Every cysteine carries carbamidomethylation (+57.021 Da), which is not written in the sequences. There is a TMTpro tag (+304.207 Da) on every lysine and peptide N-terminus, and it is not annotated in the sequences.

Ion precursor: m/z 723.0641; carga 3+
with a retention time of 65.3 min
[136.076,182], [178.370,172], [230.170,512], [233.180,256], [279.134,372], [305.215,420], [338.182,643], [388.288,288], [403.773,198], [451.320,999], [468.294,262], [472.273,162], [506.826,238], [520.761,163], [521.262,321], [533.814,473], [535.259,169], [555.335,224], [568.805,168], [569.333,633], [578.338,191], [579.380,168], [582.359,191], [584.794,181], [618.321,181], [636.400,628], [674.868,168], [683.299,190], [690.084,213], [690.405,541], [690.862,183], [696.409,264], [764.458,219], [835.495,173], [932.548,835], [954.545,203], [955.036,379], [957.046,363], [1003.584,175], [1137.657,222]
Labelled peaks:
451.320,y1
932.548,y6
569.333,b5-H3PO4++
636.400,y3
690.405,parent-H3PO4+++
533.814,b4-H3PO4++
305.215,whole tag
468.294,b3-H3PO4++
1137.657,b5-H3PO4
764.458,y4
403.773,b2-H3PO4++
618.321,b5++
1003.584,y7
835.495,y5
579.380,y2
Best candidate: KS(ph)EMAPAQGQK, 99%
Modifications: phosphorylation on S2
Formula: C72[13C]21H159N18[15N]6O29PS
Species: Mus musculus
Residues whose order the peaks leave open: K1-M4

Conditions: Sample from Mus musculus. The sample: material: pancreas tissue; extract: phosphopeptide enrichment (Fe-NTA). The protein sample was treated with trypsin for digestion. The measurements used Orbitrap Fusion Lumos as the mass spectrometer and HCD for fragmentation.